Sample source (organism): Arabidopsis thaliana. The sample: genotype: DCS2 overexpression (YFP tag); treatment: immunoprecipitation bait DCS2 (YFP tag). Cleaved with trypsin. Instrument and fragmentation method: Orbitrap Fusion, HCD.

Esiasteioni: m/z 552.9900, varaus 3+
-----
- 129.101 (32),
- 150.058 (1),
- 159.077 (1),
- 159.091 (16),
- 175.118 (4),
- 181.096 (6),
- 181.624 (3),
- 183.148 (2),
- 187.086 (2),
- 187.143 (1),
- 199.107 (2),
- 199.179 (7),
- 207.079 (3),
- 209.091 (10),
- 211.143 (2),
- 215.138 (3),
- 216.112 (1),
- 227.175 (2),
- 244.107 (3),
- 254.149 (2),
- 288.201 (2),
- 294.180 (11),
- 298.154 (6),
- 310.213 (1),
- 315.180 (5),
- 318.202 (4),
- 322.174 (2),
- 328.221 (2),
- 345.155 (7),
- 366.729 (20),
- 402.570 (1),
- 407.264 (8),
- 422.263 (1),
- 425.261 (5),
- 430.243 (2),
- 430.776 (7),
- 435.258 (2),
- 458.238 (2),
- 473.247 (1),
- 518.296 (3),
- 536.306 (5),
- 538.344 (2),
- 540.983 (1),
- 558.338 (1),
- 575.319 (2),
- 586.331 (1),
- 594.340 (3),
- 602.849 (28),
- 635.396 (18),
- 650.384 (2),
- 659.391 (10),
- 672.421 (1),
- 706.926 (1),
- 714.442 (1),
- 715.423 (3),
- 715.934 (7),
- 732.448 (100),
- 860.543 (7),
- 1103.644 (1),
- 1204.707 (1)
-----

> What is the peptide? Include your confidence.
EPLLTGWKPPLHIR (0.99)

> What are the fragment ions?
y6 at 732.448, y10++ at 602.849, y6++ at 366.729, y5 at 635.396, imm(W) at 159.091, b2-H2O at 209.091, y11++ at 659.391, y7++ at 430.776, internal TGW at 345.155, internal LL-CO at 199.179, y7 at 860.543, y12++ at 715.934, y3 at 425.261, b5-H2O at 536.306, internal WK at 315.180, y5++ at 318.202, y1 at 175.118, y6-NH3 at 715.423, internal GW at 244.107, y10-NH3++ at 594.340, internal LT at 215.138, b3-H2O at 322.174, b4-H2O at 435.258, y4 at 538.344, internal LLT at 328.221, y11-H2O++ at 650.384, internal LL at 227.175, internal LTGW at 458.238, a2 at 199.107, internal PL at 211.143, y2 at 288.201, internal PL-CO at 183.148, internal LT-CO at 187.143, internal GW-CO at 216.112, internal PPLHI at 558.338, internal TG at 159.077, internal LLT-H2O at 310.213, y12-H2O++ at 706.926, y7-NH3++ at 422.263, internal TGWK at 473.247, y9 at 1103.644